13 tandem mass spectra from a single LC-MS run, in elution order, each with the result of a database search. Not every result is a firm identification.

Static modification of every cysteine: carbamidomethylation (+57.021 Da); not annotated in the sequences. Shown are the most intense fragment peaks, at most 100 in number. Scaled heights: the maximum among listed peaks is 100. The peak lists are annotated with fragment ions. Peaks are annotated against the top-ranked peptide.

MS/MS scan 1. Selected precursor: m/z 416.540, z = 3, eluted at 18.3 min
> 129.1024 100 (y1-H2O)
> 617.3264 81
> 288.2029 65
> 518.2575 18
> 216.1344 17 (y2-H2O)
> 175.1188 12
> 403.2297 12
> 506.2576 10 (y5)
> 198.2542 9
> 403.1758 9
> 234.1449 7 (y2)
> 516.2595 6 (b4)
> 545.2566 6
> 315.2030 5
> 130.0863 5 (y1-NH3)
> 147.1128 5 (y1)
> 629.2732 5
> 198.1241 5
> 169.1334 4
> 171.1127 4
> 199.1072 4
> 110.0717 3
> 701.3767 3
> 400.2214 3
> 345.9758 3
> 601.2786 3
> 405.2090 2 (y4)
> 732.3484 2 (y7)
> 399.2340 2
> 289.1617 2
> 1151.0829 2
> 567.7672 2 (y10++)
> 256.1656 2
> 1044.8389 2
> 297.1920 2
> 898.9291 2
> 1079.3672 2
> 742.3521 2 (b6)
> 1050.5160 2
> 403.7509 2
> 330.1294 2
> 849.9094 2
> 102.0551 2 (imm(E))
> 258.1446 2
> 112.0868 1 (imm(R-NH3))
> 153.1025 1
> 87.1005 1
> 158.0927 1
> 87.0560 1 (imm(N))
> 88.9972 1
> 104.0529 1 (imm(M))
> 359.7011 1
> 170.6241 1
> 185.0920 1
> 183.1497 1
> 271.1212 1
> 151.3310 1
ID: IMRDPETGNSK, 0.90
Bonds covered: 6 of 10
Source protein: Splicing factor 3B subunit 4 (G4LZ80)
Taxon: Schistosoma mansoni
Likely also present: SKVDDLR (2+, m/z 416.73): y1 175.1188, y2 288.2029, b3 315.2030, y3 403.2297, y4 518.2575, b5 545.2566, y5 617.3264

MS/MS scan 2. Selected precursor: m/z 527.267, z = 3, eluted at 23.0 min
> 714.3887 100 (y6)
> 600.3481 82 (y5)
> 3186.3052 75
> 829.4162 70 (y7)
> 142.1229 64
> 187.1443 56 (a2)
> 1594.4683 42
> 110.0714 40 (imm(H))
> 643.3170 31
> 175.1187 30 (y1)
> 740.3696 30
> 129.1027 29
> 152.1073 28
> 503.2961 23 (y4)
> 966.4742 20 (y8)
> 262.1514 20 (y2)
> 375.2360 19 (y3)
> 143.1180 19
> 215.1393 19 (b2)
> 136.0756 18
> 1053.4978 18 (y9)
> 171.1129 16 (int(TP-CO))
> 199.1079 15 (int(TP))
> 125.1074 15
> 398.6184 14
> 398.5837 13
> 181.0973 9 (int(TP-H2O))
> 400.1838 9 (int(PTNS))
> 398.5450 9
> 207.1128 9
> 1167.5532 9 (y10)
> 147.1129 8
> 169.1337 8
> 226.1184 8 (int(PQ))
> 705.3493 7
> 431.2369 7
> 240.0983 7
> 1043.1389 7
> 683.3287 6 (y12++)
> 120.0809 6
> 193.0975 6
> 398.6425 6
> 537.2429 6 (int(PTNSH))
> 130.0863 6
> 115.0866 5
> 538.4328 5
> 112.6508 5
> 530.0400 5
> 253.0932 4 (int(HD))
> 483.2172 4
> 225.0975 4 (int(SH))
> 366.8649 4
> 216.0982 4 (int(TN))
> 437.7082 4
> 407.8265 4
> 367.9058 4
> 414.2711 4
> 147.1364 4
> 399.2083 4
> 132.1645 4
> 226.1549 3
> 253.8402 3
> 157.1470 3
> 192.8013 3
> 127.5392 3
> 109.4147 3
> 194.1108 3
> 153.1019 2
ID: LTPTNSHDNPQISR, 0.99
Bonds covered: 11 of 13
Source protein: Secretory carrier-associated membrane protein (G4VH48)
Taxon: Schistosoma mansoni

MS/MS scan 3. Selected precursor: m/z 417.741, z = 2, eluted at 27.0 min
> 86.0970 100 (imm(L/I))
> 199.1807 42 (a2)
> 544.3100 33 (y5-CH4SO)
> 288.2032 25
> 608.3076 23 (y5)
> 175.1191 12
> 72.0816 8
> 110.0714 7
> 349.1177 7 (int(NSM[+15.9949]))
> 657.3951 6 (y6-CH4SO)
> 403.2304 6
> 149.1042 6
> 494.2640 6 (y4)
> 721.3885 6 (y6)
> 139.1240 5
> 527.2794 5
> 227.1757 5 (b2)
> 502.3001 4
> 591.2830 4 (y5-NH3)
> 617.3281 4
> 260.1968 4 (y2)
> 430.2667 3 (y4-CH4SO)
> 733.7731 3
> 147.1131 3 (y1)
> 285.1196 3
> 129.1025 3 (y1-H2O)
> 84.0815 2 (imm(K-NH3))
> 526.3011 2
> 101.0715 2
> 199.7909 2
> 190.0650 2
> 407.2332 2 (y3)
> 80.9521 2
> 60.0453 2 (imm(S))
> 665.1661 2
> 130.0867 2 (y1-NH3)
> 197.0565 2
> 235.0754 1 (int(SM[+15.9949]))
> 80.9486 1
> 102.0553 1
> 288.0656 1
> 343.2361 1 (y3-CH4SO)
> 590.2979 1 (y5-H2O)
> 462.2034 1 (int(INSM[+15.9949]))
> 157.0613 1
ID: LINSM[+15.9949]LK, 0.99
Bonds covered: 6 of 6

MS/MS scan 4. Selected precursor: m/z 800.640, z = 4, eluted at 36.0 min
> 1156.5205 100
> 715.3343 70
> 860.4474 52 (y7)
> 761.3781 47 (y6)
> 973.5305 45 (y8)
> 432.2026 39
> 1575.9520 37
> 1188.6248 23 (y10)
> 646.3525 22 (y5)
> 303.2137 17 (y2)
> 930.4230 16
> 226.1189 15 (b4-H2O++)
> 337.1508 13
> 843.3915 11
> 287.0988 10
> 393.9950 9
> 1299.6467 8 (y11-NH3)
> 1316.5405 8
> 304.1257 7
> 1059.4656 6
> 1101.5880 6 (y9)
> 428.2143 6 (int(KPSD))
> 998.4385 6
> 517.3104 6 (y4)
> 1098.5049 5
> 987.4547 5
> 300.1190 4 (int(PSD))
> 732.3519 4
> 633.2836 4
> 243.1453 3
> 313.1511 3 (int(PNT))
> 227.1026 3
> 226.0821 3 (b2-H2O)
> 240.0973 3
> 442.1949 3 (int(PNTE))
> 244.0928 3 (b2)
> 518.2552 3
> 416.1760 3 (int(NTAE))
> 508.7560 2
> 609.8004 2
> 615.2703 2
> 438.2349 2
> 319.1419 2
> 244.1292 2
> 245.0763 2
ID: ENKPSDKPNTEEVNTAEQSQLVDEVDRK, 0.90
Bonds covered: 9 of 27
Source protein: Putative leucine-rich repeat-containing protein (G4VF95)
Taxon: Schistosoma mansoni

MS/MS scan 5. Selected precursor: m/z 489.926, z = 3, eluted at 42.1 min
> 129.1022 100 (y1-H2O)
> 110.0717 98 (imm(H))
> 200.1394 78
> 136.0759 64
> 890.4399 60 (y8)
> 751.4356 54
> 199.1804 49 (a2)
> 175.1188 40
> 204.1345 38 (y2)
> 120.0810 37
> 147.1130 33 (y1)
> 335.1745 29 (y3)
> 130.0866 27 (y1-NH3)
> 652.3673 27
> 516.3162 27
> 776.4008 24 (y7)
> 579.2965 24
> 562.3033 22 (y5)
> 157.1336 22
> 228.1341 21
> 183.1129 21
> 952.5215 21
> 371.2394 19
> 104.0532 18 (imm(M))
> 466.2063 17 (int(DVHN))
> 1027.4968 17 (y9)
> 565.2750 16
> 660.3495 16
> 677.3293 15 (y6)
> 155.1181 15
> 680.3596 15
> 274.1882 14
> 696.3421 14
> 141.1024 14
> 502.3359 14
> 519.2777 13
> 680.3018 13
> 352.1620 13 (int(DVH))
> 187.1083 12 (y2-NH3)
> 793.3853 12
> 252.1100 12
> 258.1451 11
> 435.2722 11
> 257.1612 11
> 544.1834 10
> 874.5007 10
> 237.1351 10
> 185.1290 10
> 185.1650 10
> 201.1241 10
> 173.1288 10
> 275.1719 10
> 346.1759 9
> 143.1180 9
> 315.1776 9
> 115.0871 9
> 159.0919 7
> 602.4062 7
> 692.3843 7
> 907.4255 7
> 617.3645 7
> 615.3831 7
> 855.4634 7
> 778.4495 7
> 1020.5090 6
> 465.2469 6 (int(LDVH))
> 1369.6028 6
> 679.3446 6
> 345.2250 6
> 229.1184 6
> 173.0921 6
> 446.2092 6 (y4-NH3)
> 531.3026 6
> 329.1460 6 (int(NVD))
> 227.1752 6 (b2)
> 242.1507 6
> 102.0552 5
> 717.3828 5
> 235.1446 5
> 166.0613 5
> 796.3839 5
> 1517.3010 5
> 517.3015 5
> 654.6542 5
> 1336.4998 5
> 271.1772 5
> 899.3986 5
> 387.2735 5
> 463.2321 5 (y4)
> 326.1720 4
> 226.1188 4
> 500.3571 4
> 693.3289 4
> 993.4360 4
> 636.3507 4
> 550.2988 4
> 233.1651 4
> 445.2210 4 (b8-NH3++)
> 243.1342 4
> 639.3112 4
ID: ILDVHNVDVQMGK, 0.99
Bonds covered: 10 of 12
Source protein: Mitochondrial import inner membrane translocase subunit TIM44 (A0A3Q0KQU6)
Taxon: Schistosoma mansoni

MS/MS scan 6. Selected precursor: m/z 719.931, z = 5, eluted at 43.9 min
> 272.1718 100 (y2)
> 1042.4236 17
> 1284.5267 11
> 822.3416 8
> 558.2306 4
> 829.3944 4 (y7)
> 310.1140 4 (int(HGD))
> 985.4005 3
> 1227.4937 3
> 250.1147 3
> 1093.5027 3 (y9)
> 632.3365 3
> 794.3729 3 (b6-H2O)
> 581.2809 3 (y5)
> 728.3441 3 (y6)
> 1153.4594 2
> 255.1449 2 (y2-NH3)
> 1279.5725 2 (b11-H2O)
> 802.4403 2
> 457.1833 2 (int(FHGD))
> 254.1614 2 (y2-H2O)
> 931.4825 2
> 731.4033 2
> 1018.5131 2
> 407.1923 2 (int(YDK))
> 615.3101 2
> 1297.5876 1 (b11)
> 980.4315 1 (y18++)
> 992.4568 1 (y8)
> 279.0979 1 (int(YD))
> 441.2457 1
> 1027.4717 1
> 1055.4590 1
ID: EIYDKYGEEGLKGGPTSSEGGQGYTYTFHGDPR, 0.90
Bonds covered: 8 of 32
Source protein: DnaJ homolog subfamily B member 13 (G4VQD2)
Taxon: Schistosoma mansoni

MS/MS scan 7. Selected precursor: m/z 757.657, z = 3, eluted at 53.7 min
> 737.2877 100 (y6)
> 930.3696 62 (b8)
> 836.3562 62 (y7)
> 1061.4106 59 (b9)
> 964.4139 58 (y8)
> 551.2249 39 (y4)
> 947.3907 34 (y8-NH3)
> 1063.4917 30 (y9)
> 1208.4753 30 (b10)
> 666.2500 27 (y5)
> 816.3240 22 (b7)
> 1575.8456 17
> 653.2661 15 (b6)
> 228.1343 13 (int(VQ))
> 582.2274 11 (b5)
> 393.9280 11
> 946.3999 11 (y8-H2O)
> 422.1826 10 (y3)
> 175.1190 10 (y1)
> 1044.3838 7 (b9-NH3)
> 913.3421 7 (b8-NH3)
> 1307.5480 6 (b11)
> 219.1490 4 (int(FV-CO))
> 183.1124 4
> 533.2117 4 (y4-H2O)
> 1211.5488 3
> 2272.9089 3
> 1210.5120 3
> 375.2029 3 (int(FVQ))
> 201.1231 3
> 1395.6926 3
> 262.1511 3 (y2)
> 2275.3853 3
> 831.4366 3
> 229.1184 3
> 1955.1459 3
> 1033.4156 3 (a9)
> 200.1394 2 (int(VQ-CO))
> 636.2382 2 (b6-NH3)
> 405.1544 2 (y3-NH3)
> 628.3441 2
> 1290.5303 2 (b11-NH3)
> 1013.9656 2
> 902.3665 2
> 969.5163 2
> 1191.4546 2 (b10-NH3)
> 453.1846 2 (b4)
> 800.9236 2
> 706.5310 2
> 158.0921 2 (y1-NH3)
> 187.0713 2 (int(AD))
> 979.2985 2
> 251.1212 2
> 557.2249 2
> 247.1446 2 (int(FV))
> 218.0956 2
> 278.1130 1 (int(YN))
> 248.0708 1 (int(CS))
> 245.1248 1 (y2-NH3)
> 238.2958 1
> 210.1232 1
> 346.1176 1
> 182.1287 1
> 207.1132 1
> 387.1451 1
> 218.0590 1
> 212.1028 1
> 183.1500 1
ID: NNSHEAYNMFVQVADECSR, 0.99
Bonds covered: 15 of 18

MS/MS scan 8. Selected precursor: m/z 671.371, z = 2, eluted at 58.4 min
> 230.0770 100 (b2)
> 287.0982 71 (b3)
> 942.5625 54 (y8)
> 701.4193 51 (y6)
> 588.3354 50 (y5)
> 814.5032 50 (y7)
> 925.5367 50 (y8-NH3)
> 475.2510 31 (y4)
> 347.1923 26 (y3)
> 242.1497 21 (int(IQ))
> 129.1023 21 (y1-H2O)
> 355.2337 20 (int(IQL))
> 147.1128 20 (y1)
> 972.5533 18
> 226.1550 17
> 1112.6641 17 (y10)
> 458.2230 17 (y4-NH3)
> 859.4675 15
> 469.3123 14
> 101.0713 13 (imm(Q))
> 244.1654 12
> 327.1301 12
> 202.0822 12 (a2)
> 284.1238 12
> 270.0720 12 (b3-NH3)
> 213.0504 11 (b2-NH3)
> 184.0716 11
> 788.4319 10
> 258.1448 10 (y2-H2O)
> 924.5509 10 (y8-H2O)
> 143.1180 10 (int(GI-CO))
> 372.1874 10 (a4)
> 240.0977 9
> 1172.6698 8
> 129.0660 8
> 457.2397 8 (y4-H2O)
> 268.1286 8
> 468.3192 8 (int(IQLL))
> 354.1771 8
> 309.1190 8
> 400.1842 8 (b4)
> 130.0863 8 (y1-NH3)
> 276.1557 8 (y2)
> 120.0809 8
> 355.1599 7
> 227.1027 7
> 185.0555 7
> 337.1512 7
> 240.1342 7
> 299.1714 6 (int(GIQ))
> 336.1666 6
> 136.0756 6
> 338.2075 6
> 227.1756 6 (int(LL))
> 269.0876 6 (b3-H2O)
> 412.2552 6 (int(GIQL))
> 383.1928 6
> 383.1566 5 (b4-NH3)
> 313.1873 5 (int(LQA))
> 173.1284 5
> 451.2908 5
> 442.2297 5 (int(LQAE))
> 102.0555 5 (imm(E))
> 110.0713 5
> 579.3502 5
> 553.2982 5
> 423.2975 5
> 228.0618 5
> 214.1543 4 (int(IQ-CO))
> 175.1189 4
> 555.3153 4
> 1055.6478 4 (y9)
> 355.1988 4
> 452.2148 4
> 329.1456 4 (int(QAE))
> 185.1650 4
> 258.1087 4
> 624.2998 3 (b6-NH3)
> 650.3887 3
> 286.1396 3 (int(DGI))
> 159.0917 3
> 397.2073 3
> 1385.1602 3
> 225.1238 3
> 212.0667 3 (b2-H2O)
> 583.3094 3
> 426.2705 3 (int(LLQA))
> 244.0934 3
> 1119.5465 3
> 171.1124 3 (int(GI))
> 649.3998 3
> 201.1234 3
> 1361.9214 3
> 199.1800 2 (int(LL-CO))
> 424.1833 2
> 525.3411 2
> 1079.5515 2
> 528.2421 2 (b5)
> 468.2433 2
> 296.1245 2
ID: NDGIQLLLQAEK, 0.99
Bonds covered: 10 of 11
Source protein: V-type proton ATPase subunit G (G4LYK6)
Taxon: Schistosoma mansoni

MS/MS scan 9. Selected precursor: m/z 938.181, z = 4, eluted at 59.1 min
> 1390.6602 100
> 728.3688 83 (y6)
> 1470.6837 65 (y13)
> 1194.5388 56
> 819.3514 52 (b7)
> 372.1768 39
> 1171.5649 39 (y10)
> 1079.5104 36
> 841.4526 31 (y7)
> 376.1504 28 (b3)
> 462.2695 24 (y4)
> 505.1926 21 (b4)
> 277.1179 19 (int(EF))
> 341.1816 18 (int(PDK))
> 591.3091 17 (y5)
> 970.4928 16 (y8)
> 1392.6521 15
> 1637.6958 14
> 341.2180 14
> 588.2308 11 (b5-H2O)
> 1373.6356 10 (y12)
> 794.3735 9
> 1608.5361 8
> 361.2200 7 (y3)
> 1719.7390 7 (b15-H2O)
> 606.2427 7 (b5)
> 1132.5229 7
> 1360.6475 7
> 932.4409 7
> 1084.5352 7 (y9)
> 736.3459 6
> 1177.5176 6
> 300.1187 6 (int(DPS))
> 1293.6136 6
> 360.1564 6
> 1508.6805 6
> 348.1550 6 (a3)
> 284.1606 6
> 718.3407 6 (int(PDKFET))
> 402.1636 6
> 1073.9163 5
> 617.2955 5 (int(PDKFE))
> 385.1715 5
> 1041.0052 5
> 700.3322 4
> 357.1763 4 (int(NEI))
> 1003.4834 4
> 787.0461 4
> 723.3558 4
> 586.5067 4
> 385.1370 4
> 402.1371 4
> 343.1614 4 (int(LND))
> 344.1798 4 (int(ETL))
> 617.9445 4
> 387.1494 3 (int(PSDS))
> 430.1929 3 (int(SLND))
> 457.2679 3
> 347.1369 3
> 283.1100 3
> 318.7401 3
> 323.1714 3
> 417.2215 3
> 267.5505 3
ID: [+42.0106]-GEFETNVSNPDKFETLSLNDPSDSNEIHETSVR, 0.90
Bonds covered: 14 of 32

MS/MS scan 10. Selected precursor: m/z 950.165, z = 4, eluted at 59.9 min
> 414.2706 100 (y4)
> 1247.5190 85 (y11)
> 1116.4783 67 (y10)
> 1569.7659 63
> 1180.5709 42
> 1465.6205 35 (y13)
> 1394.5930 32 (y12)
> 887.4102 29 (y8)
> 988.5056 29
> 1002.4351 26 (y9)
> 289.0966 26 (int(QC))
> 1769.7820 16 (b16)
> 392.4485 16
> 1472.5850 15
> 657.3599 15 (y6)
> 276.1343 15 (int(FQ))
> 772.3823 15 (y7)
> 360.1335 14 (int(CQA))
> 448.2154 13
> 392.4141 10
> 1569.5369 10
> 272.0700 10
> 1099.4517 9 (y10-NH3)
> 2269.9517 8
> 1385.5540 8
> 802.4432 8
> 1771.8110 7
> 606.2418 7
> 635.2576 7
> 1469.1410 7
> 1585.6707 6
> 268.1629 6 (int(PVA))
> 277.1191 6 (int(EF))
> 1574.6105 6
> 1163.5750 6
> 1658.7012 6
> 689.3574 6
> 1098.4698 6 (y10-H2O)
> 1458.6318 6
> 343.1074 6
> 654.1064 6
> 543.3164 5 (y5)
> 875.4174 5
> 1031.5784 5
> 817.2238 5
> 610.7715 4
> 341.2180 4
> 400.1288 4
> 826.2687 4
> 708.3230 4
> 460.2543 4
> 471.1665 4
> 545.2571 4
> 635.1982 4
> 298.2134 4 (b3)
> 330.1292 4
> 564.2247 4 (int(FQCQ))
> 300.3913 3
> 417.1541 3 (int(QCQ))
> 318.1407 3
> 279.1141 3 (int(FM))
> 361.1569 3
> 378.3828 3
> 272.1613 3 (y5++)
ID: IAISSDAYTFRDDNAEFQCQAFMNDDDNEPVAK, 0.90
Bonds covered: 12 of 32

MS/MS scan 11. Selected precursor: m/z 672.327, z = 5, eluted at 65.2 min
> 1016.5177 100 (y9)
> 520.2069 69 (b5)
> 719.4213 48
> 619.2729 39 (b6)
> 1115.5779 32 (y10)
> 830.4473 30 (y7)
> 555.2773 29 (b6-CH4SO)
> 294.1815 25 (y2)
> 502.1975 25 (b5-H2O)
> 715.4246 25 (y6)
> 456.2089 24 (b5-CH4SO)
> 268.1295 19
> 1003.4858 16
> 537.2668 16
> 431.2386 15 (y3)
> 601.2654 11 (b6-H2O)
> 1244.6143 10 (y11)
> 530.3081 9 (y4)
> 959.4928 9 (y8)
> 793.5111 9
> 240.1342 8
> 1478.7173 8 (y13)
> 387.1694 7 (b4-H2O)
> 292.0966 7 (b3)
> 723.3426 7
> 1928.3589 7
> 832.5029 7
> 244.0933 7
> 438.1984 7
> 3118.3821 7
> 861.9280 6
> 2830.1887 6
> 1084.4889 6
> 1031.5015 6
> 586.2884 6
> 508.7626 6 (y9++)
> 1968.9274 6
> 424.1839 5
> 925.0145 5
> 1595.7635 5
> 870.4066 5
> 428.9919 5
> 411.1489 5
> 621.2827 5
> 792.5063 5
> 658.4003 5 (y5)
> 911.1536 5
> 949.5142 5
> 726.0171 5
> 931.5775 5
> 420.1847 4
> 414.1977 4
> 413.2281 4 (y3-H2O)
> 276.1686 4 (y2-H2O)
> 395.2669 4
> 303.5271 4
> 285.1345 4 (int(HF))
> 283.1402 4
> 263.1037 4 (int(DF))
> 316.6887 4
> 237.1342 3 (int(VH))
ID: M[+15.9949]GSLDVPSTGSVNDFLKDAYEVGEDGKVHFK, 0.90
Bonds covered: 14 of 30

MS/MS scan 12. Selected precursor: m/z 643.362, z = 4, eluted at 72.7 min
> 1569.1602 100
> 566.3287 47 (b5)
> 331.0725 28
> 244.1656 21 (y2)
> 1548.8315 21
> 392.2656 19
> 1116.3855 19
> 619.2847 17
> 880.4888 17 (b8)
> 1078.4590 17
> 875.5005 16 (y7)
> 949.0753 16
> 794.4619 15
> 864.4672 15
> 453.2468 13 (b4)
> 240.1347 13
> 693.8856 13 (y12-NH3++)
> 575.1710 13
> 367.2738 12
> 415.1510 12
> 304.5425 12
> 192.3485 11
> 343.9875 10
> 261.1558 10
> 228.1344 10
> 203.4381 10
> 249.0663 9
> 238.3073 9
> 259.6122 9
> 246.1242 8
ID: LPNQLINSLSSTLQSVFNKKNPK, 0.60

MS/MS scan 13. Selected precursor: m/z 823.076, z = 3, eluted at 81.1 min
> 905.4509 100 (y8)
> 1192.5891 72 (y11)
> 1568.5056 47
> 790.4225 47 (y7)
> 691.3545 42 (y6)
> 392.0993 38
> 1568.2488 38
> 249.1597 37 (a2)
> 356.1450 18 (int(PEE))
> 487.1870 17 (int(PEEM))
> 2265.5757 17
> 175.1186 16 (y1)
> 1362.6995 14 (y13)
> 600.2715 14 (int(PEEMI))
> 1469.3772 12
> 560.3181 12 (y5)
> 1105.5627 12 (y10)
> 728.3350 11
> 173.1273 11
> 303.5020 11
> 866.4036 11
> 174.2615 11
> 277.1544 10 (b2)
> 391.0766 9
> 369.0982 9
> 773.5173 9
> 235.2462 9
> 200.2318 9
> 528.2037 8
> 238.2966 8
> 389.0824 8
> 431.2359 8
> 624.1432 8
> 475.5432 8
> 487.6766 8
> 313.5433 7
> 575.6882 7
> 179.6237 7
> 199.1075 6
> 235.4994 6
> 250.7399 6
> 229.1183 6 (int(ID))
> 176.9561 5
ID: IYPEEMIQTGISSIDVMNSIAR, 0.90
Bonds covered: 9 of 21
Source protein: Vacuolar proton pump subunit B (G4LWA8)
Taxon: Schistosoma mansoni

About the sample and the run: The sample under study is from Schistosoma mansoni. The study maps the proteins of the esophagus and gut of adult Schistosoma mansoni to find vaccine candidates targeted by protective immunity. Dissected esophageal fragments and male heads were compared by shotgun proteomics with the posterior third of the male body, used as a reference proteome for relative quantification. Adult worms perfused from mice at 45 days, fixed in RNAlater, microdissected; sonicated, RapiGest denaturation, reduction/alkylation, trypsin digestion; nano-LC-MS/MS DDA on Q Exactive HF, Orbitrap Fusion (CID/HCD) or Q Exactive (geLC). Sample conditions: material: esophageal fragment; time: adult, 45 days after mouse infection. For digestion, trypsin was used.